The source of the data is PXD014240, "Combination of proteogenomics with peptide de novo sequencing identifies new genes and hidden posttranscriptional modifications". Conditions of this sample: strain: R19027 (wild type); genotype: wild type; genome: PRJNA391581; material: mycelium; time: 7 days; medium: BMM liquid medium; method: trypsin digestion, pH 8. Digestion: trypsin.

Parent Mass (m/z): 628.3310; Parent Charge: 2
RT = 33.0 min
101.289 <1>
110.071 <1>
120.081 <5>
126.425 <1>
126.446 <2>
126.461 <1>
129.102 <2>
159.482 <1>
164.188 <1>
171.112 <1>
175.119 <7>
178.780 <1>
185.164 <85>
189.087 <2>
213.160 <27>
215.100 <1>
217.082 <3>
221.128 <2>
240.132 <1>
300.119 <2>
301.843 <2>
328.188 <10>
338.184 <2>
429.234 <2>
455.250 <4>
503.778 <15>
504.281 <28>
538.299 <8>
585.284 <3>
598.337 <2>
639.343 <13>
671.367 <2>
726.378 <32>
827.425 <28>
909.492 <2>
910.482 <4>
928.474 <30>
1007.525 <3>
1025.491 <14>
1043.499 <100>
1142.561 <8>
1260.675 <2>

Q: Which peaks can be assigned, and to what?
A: y9 = 1043.499 | a2 = 185.164 | y6 = 726.378 | y8 = 928.474 | y7 = 827.425 | b2 = 213.160 | y9-H2O = 1025.491 | y5 = 639.343 | b3 = 328.188 | y10 = 1142.561 | y4 = 538.299 | y1 = 175.119 | internal-DT = 217.082 | y2 = 338.184 | internal-TS = 189.087 | b4 = 429.234

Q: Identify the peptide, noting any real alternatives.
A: LVDTTSTSLYR
Est. probability: 99%

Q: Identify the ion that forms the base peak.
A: The annotation at m/z 1043.499 is y9, which stands for the last 9 residues (DTTSTSLYR), charge 1+.